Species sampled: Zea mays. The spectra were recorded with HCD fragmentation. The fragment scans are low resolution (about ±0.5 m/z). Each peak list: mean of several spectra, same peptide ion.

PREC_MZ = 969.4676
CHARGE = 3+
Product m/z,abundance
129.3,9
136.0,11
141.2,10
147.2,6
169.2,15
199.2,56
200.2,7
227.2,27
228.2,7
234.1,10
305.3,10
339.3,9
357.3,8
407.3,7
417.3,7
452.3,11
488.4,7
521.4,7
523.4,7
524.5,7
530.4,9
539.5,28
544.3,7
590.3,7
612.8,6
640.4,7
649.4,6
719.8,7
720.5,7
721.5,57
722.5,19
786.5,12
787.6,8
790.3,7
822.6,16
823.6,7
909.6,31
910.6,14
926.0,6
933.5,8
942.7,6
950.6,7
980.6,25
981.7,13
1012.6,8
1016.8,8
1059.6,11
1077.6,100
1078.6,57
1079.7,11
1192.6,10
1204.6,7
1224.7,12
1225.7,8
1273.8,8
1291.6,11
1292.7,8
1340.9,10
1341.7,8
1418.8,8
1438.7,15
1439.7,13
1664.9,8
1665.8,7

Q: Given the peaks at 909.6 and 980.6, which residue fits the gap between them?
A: The difference is 71.0, which corresponds to alanine (A), residue mass 71.0.

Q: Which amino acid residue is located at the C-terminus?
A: K = lysine.

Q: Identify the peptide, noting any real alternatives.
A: IIFSGDEIHFGSDYTFPASTPTAFASK
Est. probability: 0.99
Alternatives: none

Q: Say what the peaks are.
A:
1077.6  y11
1078.6  y11 isotope
721.5  y7
199.2  a2
909.6  y9
539.5  y11 2+
227.2  b2
980.6  y10
722.5  y7 isotope
822.6  y8
910.6  y9 isotope
981.7  y10 isotope
1224.7  y12
452.3  y4
1059.6  y11-H2O
136.0  immonium Y
1192.6  b22 2+
1340.9  y25 2+
234.1  y2
305.3  y3
1016.8  y19 2+
357.3  b3-NH3
1418.8  b13
1012.6  b9
1225.7  y12 isotope
1664.9  b15-H2O
823.6  y8 isotope
1665.8  b15-H2O isotope
523.4  y5
147.2  y1

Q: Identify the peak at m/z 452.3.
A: What appears at m/z 452.3 is y4, namely the last 4 residues (FASK), charge 1+.

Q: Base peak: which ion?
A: Ion y11 is the peak at m/z 1077.6: the last 11 residues (PASTPTAFASK), charge 1+.